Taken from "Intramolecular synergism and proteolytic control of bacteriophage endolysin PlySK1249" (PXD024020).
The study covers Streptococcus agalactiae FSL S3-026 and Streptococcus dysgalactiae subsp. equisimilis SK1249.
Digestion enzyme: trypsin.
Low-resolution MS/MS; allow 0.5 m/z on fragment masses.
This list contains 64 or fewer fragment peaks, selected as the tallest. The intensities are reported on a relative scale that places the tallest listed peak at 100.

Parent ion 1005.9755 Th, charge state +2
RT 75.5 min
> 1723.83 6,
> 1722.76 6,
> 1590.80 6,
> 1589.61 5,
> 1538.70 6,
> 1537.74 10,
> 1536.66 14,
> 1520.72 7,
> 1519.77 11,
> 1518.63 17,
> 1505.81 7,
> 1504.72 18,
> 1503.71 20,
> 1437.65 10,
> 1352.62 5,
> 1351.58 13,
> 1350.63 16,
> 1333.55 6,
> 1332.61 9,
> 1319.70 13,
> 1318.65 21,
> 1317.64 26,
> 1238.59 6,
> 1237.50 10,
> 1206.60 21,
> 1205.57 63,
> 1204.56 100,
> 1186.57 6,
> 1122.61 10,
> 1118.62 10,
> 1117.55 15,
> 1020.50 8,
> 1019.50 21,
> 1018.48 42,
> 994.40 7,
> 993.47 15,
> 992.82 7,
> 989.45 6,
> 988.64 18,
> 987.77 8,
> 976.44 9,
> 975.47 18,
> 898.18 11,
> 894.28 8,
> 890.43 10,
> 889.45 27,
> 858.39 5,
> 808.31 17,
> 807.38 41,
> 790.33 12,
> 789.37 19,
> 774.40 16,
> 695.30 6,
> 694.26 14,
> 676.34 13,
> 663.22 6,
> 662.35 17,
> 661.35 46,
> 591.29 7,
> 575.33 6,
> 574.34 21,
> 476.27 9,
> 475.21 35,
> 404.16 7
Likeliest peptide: TDSGFWISVEDLSVADNR
ID confidence: 0.99
Other possibilities: none
Calculated monoisotopic mass: 2009.9330 Da
Precursor mass error: +1.7 ppm
Intensity explained: 88%
Bonds covered: 13 of 17
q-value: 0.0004
Neutral mass: 2009.936 Da
Ion assignments: y3+ = 404.16, y4+ = 475.21, y4+ isotope = 476.27, y5+ = 574.34, y5+ isotope = 575.33, y6+ = 661.35, y6+ isotope = 662.35, b6-H2O+ = 676.34, b6+ = 694.26, b6+ isotope = 695.30, y7+ = 774.40, b7-H2O+ = 789.37, b7-H2O+ isotope = 790.33, b7+ = 807.38, b7+ isotope = 808.31, y8+ = 889.45, y8+ isotope = 890.43, b8+ = 894.28, y16++ = 898.18, b9-H2O+ = 975.47, b9-H2O+ isotope = 976.44, b9+ = 993.47, b9+ isotope = 994.40, y9+ = 1018.48, y9+ isotope = 1019.50, y10+ = 1117.55, y10+ isotope = 1118.62, b10+ = 1122.61, y11-H2O+ = 1186.57, y11+ = 1204.56, y11+ isotope = 1205.57, b11+ = 1237.50, b11+ isotope = 1238.59, y12+ = 1317.64, y12+ isotope = 1318.65, b12-H2O+ = 1332.61, b12-H2O+ isotope = 1333.55, b12+ = 1350.63, b12+ isotope = 1351.58, b13+ = 1437.65, y13+ = 1503.71, y13+ isotope = 1504.72, b14-H2O+ = 1518.63, b14-H2O+ isotope = 1519.77, b14+ = 1536.66, b14+ isotope = 1537.74, b15-H2O+ = 1589.61, b15-H2O+ isotope = 1590.80, b16+ = 1722.76, b16+ isotope = 1723.83